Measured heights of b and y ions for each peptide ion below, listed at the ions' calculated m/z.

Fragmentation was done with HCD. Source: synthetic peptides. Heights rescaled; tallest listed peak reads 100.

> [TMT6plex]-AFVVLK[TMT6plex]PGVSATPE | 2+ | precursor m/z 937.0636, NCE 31
(148.060,1) [y1+]
(245.113,38) [y2+]
(301.207,20) [b1+]
(346.161,8) [y3+]
(448.276,19) [b2+]
(547.344,26) [b3+]
(635.918,9) [b8++]
(646.413,24) [b4+]
(685.452,21) [b9++]
(728.968,20) [b10++]
(757.373,23) [y8+]
(759.497,17) [b5+]
(764.487,37) [b11++]
(815.011,100) [b12++]
(863.537,1) [b13++]
(1114.631,5) [y9+]
(1116.755,18) [b6+]
(1227.715,6) [y10+]
(1326.783,3) [y11+]
(1369.897,1) [b9+]
(1425.851,1) [y12+]

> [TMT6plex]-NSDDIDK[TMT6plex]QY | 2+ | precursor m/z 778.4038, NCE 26
(344.213,12) [b1+]
(431.245,3) [b2+]
(546.272,27) [b3+]
(623.838,18) [b7++]
(661.299,48) [b4+]
(667.398,90) [y3+]
(687.867,52) [b8++]
(774.383,10) [b5+]
(782.425,13) [y4+]
(889.410,100) [b6+]
(895.509,43) [y5+]
(1010.536,39) [y6+]
(1125.562,8) [y7+]
(1212.595,17) [y8+]

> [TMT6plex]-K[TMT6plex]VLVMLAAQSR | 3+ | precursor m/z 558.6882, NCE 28
(175.119,18) [y1+]
(294.218,29) [b1++]
(343.752,41) [b2++]
(400.294,100) [b3++]
(449.828,76) [b4++]
(461.247,12) [y4+]
(515.348,71) [b5++]
(532.284,29) [y5+]
(571.890,53) [b6++]
(607.409,53) [b7++]
(642.928,35) [b8++]
(645.368,29) [y6+]
(706.957,12) [b9++]
(776.408,47) [y7+]
(875.477,41) [y8+]
(898.649,6) [b4+]
(988.561,24) [y9+]
(1087.629,12) [y10+]

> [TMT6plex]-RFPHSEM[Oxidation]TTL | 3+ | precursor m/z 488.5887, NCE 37
(132.102,19) [y1+]
(193.639,2) [b1++]
(233.150,10) [y2+]
(384.229,18) [b4++]
(386.271,4) [b1+]
(427.745,13) [b5++]
(492.267,100) [b6++]
(565.784,28) [b7++]
(616.308,5) [b8++]
(666.832,1) [b9++]
(767.451,1) [b4+]

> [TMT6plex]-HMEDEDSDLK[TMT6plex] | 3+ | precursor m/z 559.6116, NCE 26
(245.184,6) [y2++]
(249.638,2) [b2++]
(314.160,13) [b3++]
(346.213,2) [y4++]
(367.229,10) [b1+]
(371.673,37) [b4++]
(376.276,100) [y1+]
(436.195,33) [b5++]
(489.360,62) [y2+]
(493.708,85) [b6++]
(498.270,8) [b2+]
(537.224,28) [b7++]
(594.737,98) [b8++]
(604.387,43) [y3+]
(627.312,12) [b3+]
(651.279,5) [b9++]
(691.419,33) [y4+]
(742.339,13) [b4+]
(806.446,17) [y5+]
(871.382,14) [b5+]
(935.488,3) [y6+]
(986.409,13) [b6+]
(1050.515,3) [y7+]
(1073.441,4) [b7+]
(1188.468,15) [b8+]

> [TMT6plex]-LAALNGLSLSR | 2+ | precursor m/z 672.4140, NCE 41
(175.119,83) [y1+]
(262.151,16) [y2+]
(343.254,94) [b1+]
(375.235,10) [y3+]
(414.291,72) [b2+]
(462.267,13) [y4+]
(485.328,100) [b3+]
(575.351,6) [y5+]
(598.413,59) [b4+]
(632.373,21) [y6+]
(712.456,34) [b5+]
(746.416,21) [y7+]
(769.477,87) [b6+]
(859.500,20) [y8+]
(882.561,21) [b7+]
(930.537,34) [y9+]
(969.593,23) [b8+]
(1001.574,73) [y10+]
(1082.677,1) [b9+]

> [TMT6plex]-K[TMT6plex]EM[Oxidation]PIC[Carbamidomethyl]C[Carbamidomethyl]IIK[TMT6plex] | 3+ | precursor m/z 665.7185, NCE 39
(294.218,10) [b1++]
(358.739,78) [b2++]
(376.276,98) [y1+]
(381.741,2) [y4++]
(432.257,35) [b3++]
(461.756,4) [y5++]
(480.783,9) [b4++]
(489.360,100) [y2+]
(537.325,15) [b5++]
(566.825,5) [y7++]
(587.428,11) [b1+]
(602.444,35) [y3+]
(617.340,7) [b6++]
(697.356,9) [b7++]
(716.471,16) [b2+]
(753.898,3) [b8++]
(762.474,33) [y4+]
(810.440,2) [b9++]
(863.506,3) [b3+]
(922.505,37) [y5+]
(1035.589,6) [y6+]
(1132.642,11) [y7+]

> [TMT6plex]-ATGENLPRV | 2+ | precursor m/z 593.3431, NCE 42
(118.086,1) [y1+]
(274.187,3) [y2+]
(301.207,44) [b1+]
(371.240,35) [y3+]
(402.255,19) [b2+]
(459.276,21) [b3+]
(484.324,9) [y4+]
(534.804,12) [b8++]
(588.319,59) [b4+]
(598.367,22) [y5+]
(702.362,100) [b5+]
(727.410,1) [y6+]
(784.431,7) [y7+]
(815.446,22) [b6+]
(885.479,12) [y8+]

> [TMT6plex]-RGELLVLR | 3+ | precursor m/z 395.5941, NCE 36
(175.119,100) [y1+]
(193.639,10) [b1++]
(222.150,5) [b2++]
(286.671,45) [b3++]
(288.203,28) [y2+]
(343.213,25) [b4++]
(387.271,47) [y3+]
(399.755,35) [b5++]
(400.255,35) [y7++]
(449.290,15) [b6++]
(500.355,39) [y4+]
(572.335,12) [b3+]
(613.440,14) [y5+]
(685.419,18) [b4+]
(798.503,19) [b5+]
(799.504,36) [y7+]
(897.572,4) [b6+]

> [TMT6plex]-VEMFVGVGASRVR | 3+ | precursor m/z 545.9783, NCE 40
(175.119,42) [y1+]
(259.164,2) [y4++]
(274.187,9) [y2+]
(294.682,4) [y5++]
(323.193,13) [y6++]
(329.239,18) [b1+]
(372.727,11) [y7++]
(401.238,18) [y8++]
(430.288,7) [y3+]
(450.772,11) [y9++]
(458.281,67) [b2+]
(517.320,5) [y4+]
(524.307,5) [y10++]
(588.358,9) [y5+]
(589.322,100) [b3+]
(589.827,11) [y11++]
(645.379,36) [y6+]
(654.348,13) [y12++]
(681.874,11) [b11++]
(731.408,5) [b12++]
(736.390,65) [b4+]
(744.448,7) [y7+]
(801.469,18) [y8+]
(835.459,9) [b5+]
(892.480,24) [b6+]
(900.537,5) [y9+]

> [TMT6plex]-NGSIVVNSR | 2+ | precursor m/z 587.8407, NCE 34
(175.119,67) [y1+]
(344.213,33) [b1+]
(601.351,100) [b4+]
(700.419,100) [b5+]
(799.488,67) [b6+]
(831.468,33) [y8+]